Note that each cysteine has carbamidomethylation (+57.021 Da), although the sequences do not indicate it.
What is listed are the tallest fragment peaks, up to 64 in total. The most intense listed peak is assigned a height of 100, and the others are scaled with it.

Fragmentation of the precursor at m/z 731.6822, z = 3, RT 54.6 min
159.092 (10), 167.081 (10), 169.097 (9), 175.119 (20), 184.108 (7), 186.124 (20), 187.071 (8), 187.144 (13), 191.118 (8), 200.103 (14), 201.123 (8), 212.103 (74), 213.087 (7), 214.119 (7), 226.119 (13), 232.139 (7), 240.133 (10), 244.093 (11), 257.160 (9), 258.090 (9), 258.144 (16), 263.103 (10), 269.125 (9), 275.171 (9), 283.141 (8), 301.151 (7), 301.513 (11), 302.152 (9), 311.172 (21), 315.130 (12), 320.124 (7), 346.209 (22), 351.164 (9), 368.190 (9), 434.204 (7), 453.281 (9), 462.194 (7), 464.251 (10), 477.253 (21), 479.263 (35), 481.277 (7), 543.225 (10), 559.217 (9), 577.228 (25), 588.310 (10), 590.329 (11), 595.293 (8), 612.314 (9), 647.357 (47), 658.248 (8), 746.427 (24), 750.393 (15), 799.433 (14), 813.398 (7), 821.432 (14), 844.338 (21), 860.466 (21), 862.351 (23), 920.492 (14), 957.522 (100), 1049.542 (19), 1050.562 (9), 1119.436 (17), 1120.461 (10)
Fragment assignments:
mz,ion
275.17,y2
346.21,y3
477.25,y4
590.33,y5
647.36,y6
746.43,y7
860.47,y8
957.52,y9
479.26,y9^2
187.07,b2
244.09,b3
315.13,b4
462.19,b5
577.23,b6
862.35,b9
257.16,y2-H2O
258.14,y2-NH3
559.22,b6-H2O
844.34,b9-H2O
1119.44,b12-H2O
434.20,a5
184.11,PN-CO internal
186.12,NV-CO internal
200.10,AQ internal
212.10,PN internal
213.09,DP internal
214.12,NV internal
263.10,FD internal
302.15,GLM internal
311.17,VPN internal
368.19,PNVG internal
481.28,PNVGL internal
612.31,PNVGLM internal
Best candidate: AN(+0.98)GAFDPSTMGSVPNVGLMAQK
Confidence: confident
Molecular formula: C93H149N25O32S2
Bonds covered: 14 of 21
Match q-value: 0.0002
Protein match: Isocitrate dehydrogenase [NADP] (OGH68_02870, A0ABY6I0M4)
Protein positions: 393-414
Protein's organism: Streptomyces peucetius

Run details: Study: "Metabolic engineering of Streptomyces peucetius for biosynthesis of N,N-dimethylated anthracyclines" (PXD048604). The origin of the sample is Streptomyces peucetius subsp. caesius. Digestion protease: trypsin. MS2 spectra: HCD, acquired on Q Exactive HF.